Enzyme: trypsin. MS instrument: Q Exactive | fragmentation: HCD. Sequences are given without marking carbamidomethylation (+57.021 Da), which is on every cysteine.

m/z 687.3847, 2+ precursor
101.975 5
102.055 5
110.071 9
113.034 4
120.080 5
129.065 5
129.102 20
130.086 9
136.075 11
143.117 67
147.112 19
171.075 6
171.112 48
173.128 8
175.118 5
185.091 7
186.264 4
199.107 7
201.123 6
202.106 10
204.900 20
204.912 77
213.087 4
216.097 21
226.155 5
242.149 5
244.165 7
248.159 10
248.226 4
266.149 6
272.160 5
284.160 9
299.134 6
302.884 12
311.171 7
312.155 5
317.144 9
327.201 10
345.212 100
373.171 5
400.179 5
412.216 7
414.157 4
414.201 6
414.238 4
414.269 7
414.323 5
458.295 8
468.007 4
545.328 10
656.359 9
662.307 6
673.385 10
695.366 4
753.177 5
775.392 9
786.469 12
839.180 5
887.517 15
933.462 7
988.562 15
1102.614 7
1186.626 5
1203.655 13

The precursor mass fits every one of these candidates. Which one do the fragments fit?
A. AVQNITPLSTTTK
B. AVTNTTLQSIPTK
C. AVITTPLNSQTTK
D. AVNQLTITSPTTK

Answer: B

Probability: 0.99
Assignments: 147.112 [y1], 248.159 [y2], 345.212 [y3], 458.295 [y4], 545.328 [y5], 673.385 [y6], 786.469 [y7], 887.517 [y8], 988.562 [y9], 1102.614 [y10], 1203.655 [y11], 171.112 [b2], 272.160 [b3], 129.102 [y1-H2O], 130.086 [y1-NH3], 327.201 [y3-H2O], 656.359 [y6-NH3], 1186.626 [y11-NH3], 143.117 [a2], 244.165 [a3], 173.128 [int(VT-CO)], 199.107 [int(PT)], 201.123 [int(VT)], 216.097 [int(TN)], 242.149 [int(LQ)], 299.134 [int(TNT-H2O)], 317.144 [int(TNT)]